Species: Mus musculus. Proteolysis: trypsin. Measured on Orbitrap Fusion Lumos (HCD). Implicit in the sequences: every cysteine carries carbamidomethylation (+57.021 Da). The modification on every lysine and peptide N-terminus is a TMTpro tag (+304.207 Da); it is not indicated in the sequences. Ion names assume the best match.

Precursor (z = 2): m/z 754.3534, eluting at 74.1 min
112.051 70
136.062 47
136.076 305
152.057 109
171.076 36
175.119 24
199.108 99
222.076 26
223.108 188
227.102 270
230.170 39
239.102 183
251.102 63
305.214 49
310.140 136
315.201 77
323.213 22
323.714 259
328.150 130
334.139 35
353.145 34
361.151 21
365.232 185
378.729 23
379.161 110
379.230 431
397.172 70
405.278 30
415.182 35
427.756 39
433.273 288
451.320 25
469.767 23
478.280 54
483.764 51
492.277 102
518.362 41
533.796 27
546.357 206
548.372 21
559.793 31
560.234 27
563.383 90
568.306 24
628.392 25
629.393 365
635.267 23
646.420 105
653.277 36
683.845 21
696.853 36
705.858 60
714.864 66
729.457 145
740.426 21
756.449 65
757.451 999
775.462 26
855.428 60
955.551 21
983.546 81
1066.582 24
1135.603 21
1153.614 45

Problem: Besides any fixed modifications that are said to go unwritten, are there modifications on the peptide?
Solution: Yes, the following: phosphorylation on T3.

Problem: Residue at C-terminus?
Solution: Glycine, G.

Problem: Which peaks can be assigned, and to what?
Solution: y(2) at 239.102, y(6) at 653.277, b(1) at 433.273, b(2) at 546.357, b(4) at 855.428, y(6)-H2O at 635.267, b(3)-H3PO4 at 629.393, b(4)-H3PO4 at 757.451, b(6)-H3PO4 at 983.546, a(1) at 405.278, a(2) at 518.362, int. PE-CO at 199.108, int. SY-CO at 223.108, int. PE at 227.102, int. SY at 251.102, int. PET-H2O at 310.140, int. PET at 328.150, int. PETS at 415.182, immonium Y at 136.076, cleaved tag at 305.214

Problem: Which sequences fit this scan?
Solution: QLT(+79.97)QPETSYG (high)

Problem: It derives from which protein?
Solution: Drebrin-like protein (Dbnl, Q62418), residues 297 to 306.